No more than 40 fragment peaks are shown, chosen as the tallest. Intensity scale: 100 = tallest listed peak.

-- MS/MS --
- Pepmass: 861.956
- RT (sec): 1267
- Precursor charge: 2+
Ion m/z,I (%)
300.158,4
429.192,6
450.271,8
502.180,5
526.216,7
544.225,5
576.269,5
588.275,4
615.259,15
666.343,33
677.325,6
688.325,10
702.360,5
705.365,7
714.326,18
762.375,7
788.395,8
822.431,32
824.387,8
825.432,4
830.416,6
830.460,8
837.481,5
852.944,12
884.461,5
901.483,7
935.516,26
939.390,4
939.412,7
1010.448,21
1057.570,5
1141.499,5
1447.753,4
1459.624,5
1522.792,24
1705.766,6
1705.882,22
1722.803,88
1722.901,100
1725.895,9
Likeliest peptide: SLLNNM(+15.99)VIGVSEGFVK (prob. 0.90)
Modified residues: oxidation on M6
Formula: C76H127N19O24S
Calculated mass: 1721.9022 Da
Bond coverage: 6 of 15
Protein: Large ribosomal subunit protein uL6 (rplF, B2UQM5)
Species: Akkermansia muciniphila
Observed mass: 1721.897 Da
Fragment assignments:
m/z 450.271: y4
m/z 666.343: y6
m/z 822.431: y8
m/z 935.516: y9
m/z 705.365: y13²⁺
m/z 1522.792: y14
m/z 788.395: b7
m/z 901.483: b8
m/z 1057.570: b10
m/z 837.481: b8-CH4SO
m/z 884.461: b8-NH3
m/z 852.944: parent-H2O²⁺
m/z 1722.901: parent
Likely also present: DAIEDAVADFTANESR, charge 2, m/z 862.39; its peaks: b3 300.158, b5 544.225, y5 576.269, b6 615.259, y6 677.325, b7 714.326, y7 824.387, y8 939.412, y9 1010.448

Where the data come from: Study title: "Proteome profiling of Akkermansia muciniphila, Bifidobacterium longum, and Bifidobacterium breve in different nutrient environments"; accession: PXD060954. This sample is of Akkermansia muciniphila ATCC BAA-835 origin. Cell pellets lysed in 8 M urea, reduced, FASP alkylation and trypsin digestion, C18 ZipTip desalting; nanoElute C18 (25 cm Aurora) separation on a timsTOF Pro in positive DDA-PASEF mode; spectral counting (NSAF) quantification. Experimental condition: strain: ATCC BAA-835; treatment: monoculture; medium: BHI base medium; material: cell pellet; time: 24 h. Digest: trypsin. The instrument was timsTOF Pro.